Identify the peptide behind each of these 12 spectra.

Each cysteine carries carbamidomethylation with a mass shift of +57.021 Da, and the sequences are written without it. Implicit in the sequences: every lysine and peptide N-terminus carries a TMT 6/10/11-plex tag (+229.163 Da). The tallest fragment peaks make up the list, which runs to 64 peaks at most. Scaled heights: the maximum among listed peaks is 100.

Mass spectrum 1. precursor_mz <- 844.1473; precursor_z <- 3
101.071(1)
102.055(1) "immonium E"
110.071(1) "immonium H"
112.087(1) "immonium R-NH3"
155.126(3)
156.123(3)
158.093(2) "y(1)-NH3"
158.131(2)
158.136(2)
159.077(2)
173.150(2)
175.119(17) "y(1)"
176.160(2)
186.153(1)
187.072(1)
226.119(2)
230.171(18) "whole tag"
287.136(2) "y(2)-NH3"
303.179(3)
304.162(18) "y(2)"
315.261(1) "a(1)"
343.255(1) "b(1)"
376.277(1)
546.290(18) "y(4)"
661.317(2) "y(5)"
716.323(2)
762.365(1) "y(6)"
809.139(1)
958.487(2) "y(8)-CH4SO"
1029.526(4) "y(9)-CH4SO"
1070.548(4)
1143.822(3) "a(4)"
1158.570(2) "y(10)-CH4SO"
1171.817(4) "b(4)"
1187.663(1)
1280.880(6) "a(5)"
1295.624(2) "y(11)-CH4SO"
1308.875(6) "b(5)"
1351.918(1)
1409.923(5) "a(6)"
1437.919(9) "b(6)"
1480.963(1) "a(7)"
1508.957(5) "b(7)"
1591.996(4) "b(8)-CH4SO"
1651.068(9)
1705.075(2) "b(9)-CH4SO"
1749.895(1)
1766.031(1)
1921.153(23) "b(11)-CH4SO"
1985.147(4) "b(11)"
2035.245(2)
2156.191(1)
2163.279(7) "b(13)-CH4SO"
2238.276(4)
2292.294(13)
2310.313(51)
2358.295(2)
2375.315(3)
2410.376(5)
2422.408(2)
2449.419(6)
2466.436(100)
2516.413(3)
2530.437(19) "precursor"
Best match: LKNKHEAM(+15.99)ITDLEER, very strong, 99%
Modified residues: oxidation on M8; Molecular formula: C101[13C]12H191N26[15N]3O33S; Precursor mass error: +0.3 ppm; Intensity explained: 45%; Taxon: Homo sapiens

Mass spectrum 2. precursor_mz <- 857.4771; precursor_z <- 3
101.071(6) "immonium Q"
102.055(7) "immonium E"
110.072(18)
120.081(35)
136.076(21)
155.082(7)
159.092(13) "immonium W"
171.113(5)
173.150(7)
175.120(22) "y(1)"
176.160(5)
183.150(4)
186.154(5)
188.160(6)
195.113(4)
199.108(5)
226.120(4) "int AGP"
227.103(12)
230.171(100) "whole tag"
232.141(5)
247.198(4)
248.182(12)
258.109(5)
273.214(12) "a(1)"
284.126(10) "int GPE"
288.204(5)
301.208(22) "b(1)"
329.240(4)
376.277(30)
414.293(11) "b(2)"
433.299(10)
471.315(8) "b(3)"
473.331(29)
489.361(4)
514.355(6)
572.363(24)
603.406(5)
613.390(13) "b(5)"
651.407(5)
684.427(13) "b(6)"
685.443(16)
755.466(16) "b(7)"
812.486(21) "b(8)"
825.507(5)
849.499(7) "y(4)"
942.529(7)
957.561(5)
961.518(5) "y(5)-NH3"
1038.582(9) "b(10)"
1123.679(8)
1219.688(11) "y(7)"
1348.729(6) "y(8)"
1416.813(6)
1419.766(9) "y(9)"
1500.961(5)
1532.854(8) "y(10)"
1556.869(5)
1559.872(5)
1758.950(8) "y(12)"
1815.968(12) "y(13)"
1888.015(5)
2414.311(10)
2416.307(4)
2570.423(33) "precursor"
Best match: ALGAAAAGPELAELQEMWKR, very strong, 99%
Modified residues: only the fixed ones; Molecular formula: C109[13C]8H190N28[15N]2O32S; Precursor mass error: +0.1 ppm; Intensity explained: 51%; Taxon: Homo sapiens

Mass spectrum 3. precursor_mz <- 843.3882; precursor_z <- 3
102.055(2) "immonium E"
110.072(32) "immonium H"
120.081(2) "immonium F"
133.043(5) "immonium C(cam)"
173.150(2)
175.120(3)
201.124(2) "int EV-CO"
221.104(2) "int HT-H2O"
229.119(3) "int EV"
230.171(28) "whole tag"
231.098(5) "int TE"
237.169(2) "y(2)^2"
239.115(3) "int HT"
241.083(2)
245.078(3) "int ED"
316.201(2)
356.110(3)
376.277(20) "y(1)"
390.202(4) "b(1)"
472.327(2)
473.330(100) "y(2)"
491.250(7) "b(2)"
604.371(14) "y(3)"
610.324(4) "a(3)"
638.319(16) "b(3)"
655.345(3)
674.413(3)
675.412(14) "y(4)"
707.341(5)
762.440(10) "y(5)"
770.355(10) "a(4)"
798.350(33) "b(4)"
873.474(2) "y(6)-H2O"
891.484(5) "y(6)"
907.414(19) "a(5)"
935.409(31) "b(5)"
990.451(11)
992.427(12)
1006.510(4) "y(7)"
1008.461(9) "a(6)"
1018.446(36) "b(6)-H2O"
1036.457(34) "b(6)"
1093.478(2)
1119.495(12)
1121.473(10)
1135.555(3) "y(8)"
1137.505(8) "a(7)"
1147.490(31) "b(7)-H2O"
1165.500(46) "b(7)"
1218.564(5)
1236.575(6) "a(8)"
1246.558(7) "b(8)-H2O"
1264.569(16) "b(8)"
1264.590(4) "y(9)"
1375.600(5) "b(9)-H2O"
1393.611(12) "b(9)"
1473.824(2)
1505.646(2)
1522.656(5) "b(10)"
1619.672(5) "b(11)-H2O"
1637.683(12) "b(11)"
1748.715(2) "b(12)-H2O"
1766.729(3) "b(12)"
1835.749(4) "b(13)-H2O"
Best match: CTFCHTEVEEDESAMPK, very strong, 99%
Modified residues: only the fixed ones; Molecular formula: C100[13C]8H168N24[15N]2O37S3; Precursor mass error: -0.3 ppm; Intensity explained: 89%; Taxon: Homo sapiens

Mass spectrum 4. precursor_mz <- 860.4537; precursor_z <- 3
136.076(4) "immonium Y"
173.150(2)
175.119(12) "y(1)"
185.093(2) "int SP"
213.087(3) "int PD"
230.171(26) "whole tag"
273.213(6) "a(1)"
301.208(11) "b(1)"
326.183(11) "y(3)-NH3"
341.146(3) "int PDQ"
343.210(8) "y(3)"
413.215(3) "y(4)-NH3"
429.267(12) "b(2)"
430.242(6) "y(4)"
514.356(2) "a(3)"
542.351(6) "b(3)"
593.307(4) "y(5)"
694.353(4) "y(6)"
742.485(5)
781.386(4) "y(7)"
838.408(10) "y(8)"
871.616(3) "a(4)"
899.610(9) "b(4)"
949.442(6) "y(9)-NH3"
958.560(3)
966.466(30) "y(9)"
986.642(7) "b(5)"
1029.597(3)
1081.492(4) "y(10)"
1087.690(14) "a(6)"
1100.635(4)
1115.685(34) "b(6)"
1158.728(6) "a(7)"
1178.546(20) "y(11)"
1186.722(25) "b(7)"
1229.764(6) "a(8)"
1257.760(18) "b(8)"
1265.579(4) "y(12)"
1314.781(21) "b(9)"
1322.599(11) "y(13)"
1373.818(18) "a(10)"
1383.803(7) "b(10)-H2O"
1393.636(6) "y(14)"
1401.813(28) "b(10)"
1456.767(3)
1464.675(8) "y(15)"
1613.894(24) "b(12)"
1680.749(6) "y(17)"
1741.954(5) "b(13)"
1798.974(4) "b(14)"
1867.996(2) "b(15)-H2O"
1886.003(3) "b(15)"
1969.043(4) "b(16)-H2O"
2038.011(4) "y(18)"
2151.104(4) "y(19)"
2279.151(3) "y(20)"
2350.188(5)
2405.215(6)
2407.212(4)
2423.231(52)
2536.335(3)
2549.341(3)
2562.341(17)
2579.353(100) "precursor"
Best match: AQLKSEAAGSPDQGSTYSPAR, very strong, 99%
Modified residues: only the fixed ones; Molecular formula: C104[13C]8H181N29[15N]2O38; Precursor mass error: -0.0 ppm; Intensity explained: 84%; Taxon: Homo sapiens

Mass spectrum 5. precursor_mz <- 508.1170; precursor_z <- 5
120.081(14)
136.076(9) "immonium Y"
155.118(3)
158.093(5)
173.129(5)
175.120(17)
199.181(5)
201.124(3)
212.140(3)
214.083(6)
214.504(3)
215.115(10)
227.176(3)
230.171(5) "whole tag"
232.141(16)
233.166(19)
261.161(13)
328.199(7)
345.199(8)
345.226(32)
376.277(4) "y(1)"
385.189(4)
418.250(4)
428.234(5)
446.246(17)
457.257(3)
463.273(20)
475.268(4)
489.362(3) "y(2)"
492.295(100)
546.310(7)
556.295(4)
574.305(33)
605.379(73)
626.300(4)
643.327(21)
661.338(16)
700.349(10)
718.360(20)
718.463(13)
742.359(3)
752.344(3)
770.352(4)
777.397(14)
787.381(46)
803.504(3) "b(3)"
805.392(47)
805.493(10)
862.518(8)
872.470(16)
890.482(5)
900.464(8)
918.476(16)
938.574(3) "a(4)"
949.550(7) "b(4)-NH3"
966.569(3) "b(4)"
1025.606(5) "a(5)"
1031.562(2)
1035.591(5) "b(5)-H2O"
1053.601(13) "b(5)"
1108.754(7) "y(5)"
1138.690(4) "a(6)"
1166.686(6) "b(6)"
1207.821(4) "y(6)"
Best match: KESYSIYVYKVLK, strong, 90%
Modified residues: only the fixed ones; Molecular formula: C110[13C]16H202N20[15N]4O29; Precursor mass error: -0.1 ppm; Intensity explained: 10%

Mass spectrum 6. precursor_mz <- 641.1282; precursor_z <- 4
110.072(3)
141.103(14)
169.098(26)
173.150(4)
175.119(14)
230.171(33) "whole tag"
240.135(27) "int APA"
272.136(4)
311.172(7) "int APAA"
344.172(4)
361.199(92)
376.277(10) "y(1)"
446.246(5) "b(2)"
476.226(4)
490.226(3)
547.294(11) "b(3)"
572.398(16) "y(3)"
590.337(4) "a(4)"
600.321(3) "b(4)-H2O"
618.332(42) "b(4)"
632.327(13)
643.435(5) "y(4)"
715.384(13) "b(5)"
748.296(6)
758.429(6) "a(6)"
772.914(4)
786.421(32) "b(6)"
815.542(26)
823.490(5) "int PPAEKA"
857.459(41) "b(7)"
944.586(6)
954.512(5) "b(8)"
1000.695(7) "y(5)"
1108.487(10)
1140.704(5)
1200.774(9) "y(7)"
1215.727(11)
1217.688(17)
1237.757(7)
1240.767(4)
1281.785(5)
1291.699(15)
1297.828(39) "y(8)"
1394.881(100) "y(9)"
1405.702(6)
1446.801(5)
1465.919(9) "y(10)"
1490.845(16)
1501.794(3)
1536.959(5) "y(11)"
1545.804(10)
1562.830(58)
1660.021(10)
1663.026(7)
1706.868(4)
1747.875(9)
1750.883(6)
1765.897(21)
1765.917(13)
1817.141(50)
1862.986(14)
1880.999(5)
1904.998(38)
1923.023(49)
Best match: SETAPAAPAAAPPAEKAPVK, very strong, 99%
Modified residues: only the fixed ones; Molecular formula: C107[13C]12H196N25[15N]3O33; Precursor mass error: +0.1 ppm; Intensity explained: 41%; Taxon: Homo sapiens

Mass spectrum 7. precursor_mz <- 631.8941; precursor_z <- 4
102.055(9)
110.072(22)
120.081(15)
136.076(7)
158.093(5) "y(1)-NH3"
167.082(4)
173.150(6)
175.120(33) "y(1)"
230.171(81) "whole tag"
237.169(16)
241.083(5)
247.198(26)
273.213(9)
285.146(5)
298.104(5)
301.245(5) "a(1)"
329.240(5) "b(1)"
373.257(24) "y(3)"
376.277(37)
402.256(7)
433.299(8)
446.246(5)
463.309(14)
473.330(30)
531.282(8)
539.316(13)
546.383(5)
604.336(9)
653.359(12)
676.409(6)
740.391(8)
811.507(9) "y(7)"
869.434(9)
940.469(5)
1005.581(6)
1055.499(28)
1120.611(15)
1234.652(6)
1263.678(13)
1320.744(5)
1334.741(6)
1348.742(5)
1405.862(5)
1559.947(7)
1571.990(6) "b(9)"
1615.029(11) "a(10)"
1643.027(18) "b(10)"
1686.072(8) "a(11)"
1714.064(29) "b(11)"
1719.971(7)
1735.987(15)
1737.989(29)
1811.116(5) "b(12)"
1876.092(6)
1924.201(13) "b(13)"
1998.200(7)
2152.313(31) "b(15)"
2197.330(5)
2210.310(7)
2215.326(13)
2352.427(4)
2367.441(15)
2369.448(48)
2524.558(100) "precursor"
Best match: VNAAKNKTGAAPIIDVVR, strong, 90%
Modified residues: only the fixed ones; Molecular formula: C104[13C]12H201N28[15N]3O30; Precursor mass error: +0.1 ppm; Intensity explained: 41%; Taxon: Homo sapiens

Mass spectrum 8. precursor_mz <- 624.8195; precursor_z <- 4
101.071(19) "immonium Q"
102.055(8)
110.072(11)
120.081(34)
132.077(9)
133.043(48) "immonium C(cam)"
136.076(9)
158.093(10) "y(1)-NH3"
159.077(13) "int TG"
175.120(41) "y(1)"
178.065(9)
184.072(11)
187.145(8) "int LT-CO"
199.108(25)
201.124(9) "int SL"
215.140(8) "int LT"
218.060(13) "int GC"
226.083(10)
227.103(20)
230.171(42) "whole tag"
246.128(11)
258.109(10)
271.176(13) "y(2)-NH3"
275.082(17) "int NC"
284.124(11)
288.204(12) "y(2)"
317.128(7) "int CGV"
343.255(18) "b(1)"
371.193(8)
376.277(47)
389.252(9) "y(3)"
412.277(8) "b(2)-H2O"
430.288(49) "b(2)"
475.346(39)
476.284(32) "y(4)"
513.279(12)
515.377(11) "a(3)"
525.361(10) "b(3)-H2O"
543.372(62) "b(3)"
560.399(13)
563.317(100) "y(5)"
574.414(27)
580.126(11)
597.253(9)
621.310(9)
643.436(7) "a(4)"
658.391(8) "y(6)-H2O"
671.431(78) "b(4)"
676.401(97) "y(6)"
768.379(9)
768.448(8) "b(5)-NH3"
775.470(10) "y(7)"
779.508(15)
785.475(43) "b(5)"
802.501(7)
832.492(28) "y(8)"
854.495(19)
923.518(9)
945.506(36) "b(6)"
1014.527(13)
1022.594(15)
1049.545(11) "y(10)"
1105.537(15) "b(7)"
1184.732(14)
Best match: LSLQNCCLTGAGCGVLSSTLR, very strong, 99%
Modified residues: only the fixed ones; Molecular formula: C99[13C]4H179N30[15N]O34S3; Precursor mass error: -0.3 ppm; Intensity explained: 66%; Taxon: Homo sapiens

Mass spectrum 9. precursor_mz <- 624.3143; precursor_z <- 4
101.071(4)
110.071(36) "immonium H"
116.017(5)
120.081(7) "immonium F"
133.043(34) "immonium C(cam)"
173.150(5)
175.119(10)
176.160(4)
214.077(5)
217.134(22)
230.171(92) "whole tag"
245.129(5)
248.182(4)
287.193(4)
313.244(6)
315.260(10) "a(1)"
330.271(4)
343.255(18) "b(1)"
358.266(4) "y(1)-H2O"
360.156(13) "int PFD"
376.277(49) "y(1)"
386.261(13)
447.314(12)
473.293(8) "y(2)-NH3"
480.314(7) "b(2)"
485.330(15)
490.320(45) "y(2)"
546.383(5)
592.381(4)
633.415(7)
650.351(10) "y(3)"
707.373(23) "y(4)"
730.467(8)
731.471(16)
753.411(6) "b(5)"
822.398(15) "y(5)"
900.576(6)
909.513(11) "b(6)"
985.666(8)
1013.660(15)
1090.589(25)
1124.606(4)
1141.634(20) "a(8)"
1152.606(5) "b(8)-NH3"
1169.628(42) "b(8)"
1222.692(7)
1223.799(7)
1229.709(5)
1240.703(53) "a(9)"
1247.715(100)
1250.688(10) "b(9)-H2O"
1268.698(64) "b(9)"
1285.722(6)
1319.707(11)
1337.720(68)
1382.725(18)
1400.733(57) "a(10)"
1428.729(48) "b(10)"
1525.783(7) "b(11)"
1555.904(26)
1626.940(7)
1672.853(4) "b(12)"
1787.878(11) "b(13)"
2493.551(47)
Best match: IHTGDRPYVCPFDGCNK, very strong, 99%
Modified residues: only the fixed ones; Molecular formula: C103[13C]8H170N28[15N]2O31S2; Precursor mass error: -0.7 ppm; Intensity explained: 58%; Taxon: Homo sapiens

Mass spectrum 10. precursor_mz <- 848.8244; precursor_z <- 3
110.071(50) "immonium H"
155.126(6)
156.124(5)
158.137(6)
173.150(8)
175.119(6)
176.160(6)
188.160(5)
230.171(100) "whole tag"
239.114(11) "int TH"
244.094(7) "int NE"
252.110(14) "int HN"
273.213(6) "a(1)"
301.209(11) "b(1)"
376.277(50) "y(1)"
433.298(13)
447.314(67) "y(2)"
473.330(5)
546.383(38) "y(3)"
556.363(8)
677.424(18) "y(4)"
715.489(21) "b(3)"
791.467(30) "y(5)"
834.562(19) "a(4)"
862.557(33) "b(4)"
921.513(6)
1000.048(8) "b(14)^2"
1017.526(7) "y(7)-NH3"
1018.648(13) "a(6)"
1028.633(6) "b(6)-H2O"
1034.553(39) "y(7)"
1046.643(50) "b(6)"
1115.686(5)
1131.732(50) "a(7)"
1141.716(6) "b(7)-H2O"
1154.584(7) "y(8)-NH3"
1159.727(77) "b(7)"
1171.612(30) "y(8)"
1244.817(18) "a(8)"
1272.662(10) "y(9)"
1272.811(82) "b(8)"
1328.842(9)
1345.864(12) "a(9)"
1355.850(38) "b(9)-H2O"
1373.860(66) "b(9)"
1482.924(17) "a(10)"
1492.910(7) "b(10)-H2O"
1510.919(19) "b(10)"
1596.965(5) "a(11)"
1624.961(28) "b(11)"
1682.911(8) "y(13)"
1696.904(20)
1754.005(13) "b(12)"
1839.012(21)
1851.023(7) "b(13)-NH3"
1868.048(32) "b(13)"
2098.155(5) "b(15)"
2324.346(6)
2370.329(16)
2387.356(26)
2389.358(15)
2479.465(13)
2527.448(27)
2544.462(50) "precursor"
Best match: AGKFPSLLTHNENMVAK, very strong, 99%
Modified residues: only the fixed ones; Molecular formula: C106[13C]12H193N26[15N]3O30S; Precursor mass error: +0.4 ppm; Intensity explained: 84%; Taxon: Homo sapiens

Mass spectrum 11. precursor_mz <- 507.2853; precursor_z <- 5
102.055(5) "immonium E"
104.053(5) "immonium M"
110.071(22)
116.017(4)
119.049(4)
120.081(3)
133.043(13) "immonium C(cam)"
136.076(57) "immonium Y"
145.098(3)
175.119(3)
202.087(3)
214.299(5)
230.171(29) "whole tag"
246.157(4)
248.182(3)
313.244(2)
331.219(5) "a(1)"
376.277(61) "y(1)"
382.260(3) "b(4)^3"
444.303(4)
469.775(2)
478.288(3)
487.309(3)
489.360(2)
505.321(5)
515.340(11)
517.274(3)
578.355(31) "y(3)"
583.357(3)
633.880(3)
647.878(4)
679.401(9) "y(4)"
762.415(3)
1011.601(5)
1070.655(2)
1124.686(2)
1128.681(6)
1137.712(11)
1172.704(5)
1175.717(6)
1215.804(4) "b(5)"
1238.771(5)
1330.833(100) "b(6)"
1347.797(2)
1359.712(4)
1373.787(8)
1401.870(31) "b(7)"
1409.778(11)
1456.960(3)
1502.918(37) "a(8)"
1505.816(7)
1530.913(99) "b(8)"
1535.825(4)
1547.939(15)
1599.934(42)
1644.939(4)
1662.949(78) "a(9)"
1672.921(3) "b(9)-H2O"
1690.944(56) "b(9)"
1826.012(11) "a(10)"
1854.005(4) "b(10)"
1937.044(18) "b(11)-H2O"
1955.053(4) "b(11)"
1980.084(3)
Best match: EKAKADAECYTAMK, very strong, 99%
Modified residues: only the fixed ones; Molecular formula: C99[13C]16H190N22[15N]4O32S2; Precursor mass error: +0.1 ppm; Intensity explained: 73%; Taxon: Homo sapiens

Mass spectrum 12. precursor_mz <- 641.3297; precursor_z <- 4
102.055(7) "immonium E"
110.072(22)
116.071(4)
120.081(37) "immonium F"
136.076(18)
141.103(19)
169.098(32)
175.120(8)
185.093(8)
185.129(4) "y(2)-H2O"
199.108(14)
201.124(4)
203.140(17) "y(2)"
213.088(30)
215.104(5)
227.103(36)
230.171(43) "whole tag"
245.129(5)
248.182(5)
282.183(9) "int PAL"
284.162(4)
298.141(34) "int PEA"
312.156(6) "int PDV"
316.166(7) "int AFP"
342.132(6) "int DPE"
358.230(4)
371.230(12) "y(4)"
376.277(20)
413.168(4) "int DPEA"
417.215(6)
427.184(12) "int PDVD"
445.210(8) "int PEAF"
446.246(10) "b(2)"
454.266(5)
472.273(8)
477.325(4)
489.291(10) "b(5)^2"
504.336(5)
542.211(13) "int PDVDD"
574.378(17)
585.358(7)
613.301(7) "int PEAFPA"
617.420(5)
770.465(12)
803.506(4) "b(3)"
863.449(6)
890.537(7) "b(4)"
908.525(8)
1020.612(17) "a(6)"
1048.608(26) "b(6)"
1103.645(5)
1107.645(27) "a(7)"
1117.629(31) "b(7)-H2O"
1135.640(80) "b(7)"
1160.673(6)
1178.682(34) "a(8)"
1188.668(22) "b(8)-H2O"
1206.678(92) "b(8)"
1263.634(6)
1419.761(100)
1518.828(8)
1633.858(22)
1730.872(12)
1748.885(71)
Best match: TDKSSASAPDVDDPEAFPALA, strong, 90%
Modified residues: only the fixed ones; Molecular formula: C106[13C]8H178N24[15N]2O40; Precursor mass error: -0.2 ppm; Intensity explained: 52%; Taxon: Homo sapiens

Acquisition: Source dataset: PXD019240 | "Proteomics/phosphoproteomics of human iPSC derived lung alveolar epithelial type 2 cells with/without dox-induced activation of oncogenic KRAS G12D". Source species: Homo sapiens. Digestion enzyme: trypsin. Data acquired on Q Exactive HF-X. Multiply charged fragments may be listed at their singly charged m/z, since the data were charge-deconvoluted.